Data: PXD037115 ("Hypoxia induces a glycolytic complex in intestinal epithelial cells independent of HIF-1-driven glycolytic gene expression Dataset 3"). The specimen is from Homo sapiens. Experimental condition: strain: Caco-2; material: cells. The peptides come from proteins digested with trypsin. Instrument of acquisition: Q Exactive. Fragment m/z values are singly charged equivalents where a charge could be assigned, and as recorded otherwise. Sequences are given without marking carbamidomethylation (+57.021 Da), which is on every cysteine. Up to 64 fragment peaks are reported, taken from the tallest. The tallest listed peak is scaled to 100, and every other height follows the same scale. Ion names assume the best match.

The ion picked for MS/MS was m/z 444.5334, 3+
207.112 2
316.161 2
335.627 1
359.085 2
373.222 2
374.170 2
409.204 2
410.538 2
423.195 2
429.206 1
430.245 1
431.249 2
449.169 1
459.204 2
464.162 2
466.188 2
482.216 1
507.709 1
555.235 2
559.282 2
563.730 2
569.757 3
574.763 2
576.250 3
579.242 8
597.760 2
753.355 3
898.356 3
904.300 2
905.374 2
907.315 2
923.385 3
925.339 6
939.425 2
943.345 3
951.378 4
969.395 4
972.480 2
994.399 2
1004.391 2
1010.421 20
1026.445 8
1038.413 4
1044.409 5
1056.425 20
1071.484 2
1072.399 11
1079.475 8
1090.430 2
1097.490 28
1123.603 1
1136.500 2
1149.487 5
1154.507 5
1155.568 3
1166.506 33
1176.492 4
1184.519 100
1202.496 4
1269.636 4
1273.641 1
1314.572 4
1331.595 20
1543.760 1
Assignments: no assignments
Putative peptide: no reliable match
Measured neutral mass: 1330.578 Da